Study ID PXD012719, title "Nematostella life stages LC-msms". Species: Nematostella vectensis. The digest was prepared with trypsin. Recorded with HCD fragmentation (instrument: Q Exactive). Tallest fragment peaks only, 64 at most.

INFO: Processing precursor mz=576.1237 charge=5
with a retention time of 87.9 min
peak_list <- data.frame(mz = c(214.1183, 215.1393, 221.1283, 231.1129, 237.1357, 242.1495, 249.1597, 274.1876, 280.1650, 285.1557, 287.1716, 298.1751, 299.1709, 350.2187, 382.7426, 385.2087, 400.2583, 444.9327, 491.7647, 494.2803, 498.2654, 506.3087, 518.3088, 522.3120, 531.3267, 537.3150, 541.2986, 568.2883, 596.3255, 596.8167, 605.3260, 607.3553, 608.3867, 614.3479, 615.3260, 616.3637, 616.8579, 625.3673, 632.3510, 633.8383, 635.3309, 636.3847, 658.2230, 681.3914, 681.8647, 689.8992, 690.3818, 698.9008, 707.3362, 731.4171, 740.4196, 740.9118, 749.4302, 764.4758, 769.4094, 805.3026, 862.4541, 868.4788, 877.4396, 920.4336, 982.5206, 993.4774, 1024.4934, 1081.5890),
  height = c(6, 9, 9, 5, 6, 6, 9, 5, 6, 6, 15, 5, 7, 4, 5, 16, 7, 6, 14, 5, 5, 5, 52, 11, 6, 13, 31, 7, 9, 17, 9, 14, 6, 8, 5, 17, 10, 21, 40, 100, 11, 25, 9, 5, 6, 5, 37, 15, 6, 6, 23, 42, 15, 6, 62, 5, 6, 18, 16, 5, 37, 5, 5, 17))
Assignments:
274.1876: y2 +VR
518.3088: y4 +PF
632.3510: y5 +N
769.4094: y6 +H
385.2087: y6(2+)
868.4788: y7 +V
982.5206: y8 +N
491.7647: y8(2+)
1081.5890: y9 +V
541.2986: y9(2+)
605.3260: y10(2+) +Q
633.8383: y11(2+) +G
690.3818: y12(2+) +L
740.9118: y13(2+) +T
287.1716: b2 +[Carbamidomethyl]-TK
400.2583: b3 +L
537.3150: b4 +H
636.3847: b5 +V
764.4758: b6 +K
382.7426: b6(2+)
531.3267: b9(2+) +PSI
625.3673: b11(2+) +ST
698.9008: b12(2+) +F
749.4302: b13(2+) +T
615.3260: y5-17
596.8167: y10-17(2+)
681.8647: y12-17(2+)
616.3637: b11-18(2+)
616.8579: b11-17(2+)
689.8992: b12-18(2+)
740.4196: b13-18(2+)
608.3867: a5
214.1183: internal-VN
215.1393: internal-TL
237.1357: internal-HV
280.1650: internal-PSI-18
285.1557: internal-GQV
298.1751: internal-PSI
299.1709: internal-LGQ
350.2187: internal-LHV
Rank 1: [Carbamidomethyl]-TKLHVKPSISTFTLGQVNVHNPFVR
P(correct): 0.65
Alternative assignments: TK[Carbamidomethyl]LHVKPSISTFTLGQVNVHNPFVR, 0.10
The fragments leave the site open.
Observed mass: 2875.582 Da